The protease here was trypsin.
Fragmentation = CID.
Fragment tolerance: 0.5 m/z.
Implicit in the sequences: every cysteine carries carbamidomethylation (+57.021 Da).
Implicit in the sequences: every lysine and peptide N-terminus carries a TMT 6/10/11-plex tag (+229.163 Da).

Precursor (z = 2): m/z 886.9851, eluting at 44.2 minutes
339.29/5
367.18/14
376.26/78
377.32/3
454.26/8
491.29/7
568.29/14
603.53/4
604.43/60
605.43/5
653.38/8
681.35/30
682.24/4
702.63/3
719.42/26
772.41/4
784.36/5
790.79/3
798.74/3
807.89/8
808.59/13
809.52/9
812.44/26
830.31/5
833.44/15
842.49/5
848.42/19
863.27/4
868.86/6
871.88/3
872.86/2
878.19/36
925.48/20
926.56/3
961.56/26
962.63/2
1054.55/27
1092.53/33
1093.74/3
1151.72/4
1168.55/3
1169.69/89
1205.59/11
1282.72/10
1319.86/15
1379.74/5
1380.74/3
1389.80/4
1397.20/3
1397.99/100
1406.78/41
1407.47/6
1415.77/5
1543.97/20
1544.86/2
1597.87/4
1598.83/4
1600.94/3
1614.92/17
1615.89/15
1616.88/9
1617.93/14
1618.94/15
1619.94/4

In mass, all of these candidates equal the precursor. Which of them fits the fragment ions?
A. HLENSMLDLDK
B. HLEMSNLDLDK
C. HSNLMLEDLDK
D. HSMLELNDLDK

C, sequence HSNLMLEDLDK. Number of matched b and y ions: 10 for A, 10 for B, 21 for C and 13 for D.

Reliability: 0.99
Ion assignments: 376.26 = y1 | 491.29 = y2 | 604.43 = y3 | 719.42 = y4 | 848.42 = y5 | 961.56 = y6 | 1092.53 = y7 | 1205.59 = y8 | 603.53 = y8^2 | 1319.86 = y9 | 1406.78 = y10 | 367.18 = b1 | 454.26 = b2 | 568.29 = b3 | 681.35 = b4 | 812.44 = b5 | 925.48 = b6 | 1054.55 = b7 | 1169.69 = b8 | 1282.72 = b9 | 1389.80 = y10-17 | 1379.74 = b10-18 | 339.29 = a1 | 653.38 = a4 | 784.36 = a5 | 878.19 = p-18^2 | 377.32 = y1 iso1 | 605.43 = y3 iso1 | 682.24 = b4 iso1 | 926.56 = b6 iso1 | 962.63 = y6 iso1